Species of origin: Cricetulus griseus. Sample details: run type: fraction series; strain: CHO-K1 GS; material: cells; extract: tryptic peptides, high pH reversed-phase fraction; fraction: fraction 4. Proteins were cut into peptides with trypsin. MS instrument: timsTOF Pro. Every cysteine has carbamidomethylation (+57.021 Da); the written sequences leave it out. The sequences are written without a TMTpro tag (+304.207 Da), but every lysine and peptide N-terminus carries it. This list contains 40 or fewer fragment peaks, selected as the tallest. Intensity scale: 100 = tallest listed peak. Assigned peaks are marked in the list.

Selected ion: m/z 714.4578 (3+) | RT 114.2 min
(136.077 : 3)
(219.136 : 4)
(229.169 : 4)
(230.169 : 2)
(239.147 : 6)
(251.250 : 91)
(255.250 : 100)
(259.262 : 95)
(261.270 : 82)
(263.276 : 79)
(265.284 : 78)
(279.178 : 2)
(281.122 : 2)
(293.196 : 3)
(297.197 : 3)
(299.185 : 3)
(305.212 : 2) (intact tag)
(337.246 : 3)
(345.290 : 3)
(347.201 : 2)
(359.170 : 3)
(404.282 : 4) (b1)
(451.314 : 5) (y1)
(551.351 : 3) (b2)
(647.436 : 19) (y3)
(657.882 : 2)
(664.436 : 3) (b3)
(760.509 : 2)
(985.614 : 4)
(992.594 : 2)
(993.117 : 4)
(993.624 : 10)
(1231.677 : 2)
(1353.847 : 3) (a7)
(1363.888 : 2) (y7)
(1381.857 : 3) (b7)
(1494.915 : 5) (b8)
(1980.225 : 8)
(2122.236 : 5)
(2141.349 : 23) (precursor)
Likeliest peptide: VFLNGNKLPVK
Posterior probability: 90%
Chemical formula: C82[13C]21H172N18[15N]6O23
Theoretical neutral mass: 2140.3554 Da
Precursor mass error: -1.8 ppm
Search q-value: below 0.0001
Protein's organism: Cricetulus griseus
Precursor neutral mass: 2140.352 Da
Order taken from the database: G5-K7, P9-V10